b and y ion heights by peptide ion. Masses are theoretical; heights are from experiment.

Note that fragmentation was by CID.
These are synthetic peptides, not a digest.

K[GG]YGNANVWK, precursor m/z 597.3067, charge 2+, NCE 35
273.655 2 y4++
289.140 1 b4++
309.174 1 y5++
324.659 1 b5++
333.192 48 y2
366.195 1 y6++
381.680 2 b6++
406.208 32 b2
431.214 3 b7++
432.261 15 y3
463.230 8 b3
476.238 6 y8++
524.254 5 b8++
546.303 22 y4
577.273 18 b4
617.341 10 y5
648.310 9 b5
731.383 9 y6
762.353 9 b6
788.405 100 y7
861.421 52 b7
951.468 13 y8
1047.501 31 b8

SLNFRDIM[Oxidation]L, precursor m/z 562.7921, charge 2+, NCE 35
201.123 6 b2
279.137 29 y2
315.166 2 b3
392.221 4 y3
423.727 2 b7++
462.235 23 b4
497.245 100 b8++
507.248 3 y4
519.276 2 y8++
618.336 6 b5
663.349 8 y5
733.363 5 b6
810.418 13 y6
846.447 52 b7
924.461 34 y7
993.482 7 b8

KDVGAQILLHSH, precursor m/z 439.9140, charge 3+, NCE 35
156.077 12 y1
190.587 4 y3++
200.613 2 b4++
243.109 15 y2
244.129 4 b2
247.130 8 y4++
300.161 10 b6++
303.672 21 y5++
343.198 15 b3
356.703 12 b7++
360.214 12 y6++
380.168 35 y3
400.219 3 b4
413.245 11 b8++
424.243 9 y7++
459.761 3 y8++
469.787 3 b9++
471.256 18 b5
488.272 25 y9++
493.252 84 y4
538.317 31 b10++
581.833 7 b11++
595.320 100 y11++
599.315 47 b6
606.336 61 y5
712.399 40 b7
719.420 20 y6
825.483 8 b8
847.478 2 y7
938.567 2 b9
975.537 2 y9

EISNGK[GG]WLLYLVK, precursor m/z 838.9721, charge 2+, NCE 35
246.181 5 y2
330.166 2 b3
359.265 23 y3
372.188 1 b6++
444.209 2 b4
501.230 10 b5
522.329 63 y4
578.311 1 b9++
588.861 5 y8++
617.371 11 y9++
635.413 37 y5
659.843 3 b10++
674.393 18 y10++
716.385 6 b11++
717.909 100 y11++
743.368 12 b6
748.497 37 y6
765.919 8 b12++
774.451 14 y12++
929.448 8 b7
934.576 72 y7
1042.532 9 b8
1155.616 16 b9
1176.714 11 y8
1233.735 26 y9
1318.679 11 b10
1347.778 9 y10
1431.763 8 b11
1434.810 10 y11
1530.832 12 b12
1547.894 1 y12